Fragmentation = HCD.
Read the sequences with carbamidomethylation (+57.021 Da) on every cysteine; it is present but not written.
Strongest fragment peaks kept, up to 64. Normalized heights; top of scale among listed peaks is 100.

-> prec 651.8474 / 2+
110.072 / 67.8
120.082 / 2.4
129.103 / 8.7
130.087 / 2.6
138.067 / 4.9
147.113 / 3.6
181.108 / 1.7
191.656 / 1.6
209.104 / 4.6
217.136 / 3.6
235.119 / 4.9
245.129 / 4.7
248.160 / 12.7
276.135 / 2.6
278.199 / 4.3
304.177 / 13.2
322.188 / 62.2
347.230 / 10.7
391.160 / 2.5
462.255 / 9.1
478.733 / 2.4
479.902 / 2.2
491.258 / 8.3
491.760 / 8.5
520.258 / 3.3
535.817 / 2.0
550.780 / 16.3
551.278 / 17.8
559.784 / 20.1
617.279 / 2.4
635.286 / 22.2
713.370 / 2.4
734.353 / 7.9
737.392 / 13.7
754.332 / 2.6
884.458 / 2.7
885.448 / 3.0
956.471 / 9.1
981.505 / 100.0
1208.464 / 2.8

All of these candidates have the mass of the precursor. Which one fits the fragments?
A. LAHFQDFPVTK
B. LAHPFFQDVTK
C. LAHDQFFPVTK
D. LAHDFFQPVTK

Candidate B, LAHPFFQDVTK.

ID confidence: 99%
Peak labels: imm. H = 110.072; imm. F = 120.082; y1-18 = 129.103; y1-17 = 130.087; y1 = 147.113; int(AH-28) = 181.108; int(AH) = 209.104; int(PF-28) = 217.136; int(HP) = 235.119; int(PF) = 245.129; y2 = 248.160; int(FQ) = 276.135; b3-18 = 304.177; b3 = 322.188; y3 = 347.230; int(FQD) = 391.160; y4 = 462.255; b8^2 = 478.733; y8^2 = 491.258; y8^2 iso1 = 491.760; int(PFFQ) = 520.258; y9-18^2 = 550.780; y9-17^2 = 551.278; y9^2 = 559.784; int(PFFQD) = 635.286; b6 = 713.370; int(PFFQDV) = 734.353; y6 = 737.392; y7 = 884.458; b8 = 956.471; y8 = 981.505